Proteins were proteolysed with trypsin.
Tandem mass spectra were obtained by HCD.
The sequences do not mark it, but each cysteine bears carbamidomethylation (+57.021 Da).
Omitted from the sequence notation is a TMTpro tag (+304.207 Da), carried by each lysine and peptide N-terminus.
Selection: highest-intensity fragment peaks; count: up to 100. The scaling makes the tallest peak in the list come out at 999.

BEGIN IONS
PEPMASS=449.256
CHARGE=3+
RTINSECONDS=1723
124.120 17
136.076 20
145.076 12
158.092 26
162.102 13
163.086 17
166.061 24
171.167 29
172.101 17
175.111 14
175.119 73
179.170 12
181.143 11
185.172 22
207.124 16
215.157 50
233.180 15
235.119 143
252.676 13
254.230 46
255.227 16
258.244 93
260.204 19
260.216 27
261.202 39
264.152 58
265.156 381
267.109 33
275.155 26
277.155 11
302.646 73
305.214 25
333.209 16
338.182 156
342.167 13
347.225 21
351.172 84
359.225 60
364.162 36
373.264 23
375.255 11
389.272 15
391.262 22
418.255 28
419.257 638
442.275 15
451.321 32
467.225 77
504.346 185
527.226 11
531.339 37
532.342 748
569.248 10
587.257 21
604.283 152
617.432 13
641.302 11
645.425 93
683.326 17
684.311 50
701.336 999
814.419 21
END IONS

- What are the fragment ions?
  175.119  y1
338.182  y2
467.225  y3
604.283  y4
302.646  y4(2+)
701.336  y5
351.172  y5(2+)
814.419  y6
419.257  b1
532.342  b2
645.425  b3
158.092  y1-NH3
587.257  y4-NH3
683.326  y5-H2O
684.311  y5-NH3
342.167  y5-H2O(2+)
391.262  a1
504.346  a2
617.432  a3
207.124  internal-PH-CO
235.119  internal-PH
267.109  internal-HE
364.162  internal-PHE
527.226  internal-PHEY
136.076  imm. Y
305.214  intact tag

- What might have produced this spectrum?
  NIIPHEYR
How sure: near certain
Also possible: -

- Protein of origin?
  Exonuclease 3'-5' domain-containing protein 2 (Exd2, Q8VEG4), residues 462 to 469.